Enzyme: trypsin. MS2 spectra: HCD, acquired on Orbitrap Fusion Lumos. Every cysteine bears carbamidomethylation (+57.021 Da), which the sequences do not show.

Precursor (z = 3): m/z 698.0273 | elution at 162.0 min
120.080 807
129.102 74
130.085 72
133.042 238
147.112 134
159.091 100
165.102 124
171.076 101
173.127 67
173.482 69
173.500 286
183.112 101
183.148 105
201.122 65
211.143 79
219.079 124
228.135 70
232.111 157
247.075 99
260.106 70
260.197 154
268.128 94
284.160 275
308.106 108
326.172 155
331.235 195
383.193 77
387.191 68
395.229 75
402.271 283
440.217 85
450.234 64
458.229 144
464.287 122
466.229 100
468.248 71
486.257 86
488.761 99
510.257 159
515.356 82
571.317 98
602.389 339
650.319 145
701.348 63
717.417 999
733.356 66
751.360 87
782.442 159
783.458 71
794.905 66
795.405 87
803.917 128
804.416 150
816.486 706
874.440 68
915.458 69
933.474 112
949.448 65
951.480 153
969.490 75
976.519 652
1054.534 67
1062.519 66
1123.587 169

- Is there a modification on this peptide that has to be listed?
  Nope.

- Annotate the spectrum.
  120.080,F immonium
129.102,y1-H2O+
130.085,y1-NH3+
133.042,C(cam) immonium
147.112,y1+
173.127,a2+
183.112,b2-H2O+
183.148,int(PL-CO)
201.122,b2+
211.143,int(PL)
232.111,int(CV-CO)
260.106,int(CV)
260.197,y2+
284.160,b3-H2O+
308.106,int(FC)
326.172,int(PLD)
331.235,y3+
383.193,int(TPSP)
387.191,int(LDGT)
395.229,int(PSPL)
402.271,y4+
468.248,b5-H2O+
486.257,b5+
488.761,y9++
510.257,int(PSPLD)
515.356,y5+
602.389,y6+
717.417,y7+
794.905,y15-H2O++
795.405,y15-NH3++
803.917,y15++
804.416,y15++ iso1
816.486,y8+
951.480,b10-H2O+
969.490,b10+
976.519,y9+
1123.587,y10+

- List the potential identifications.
    LSTPSPLDGTFCVDSIAALK (high, 99%)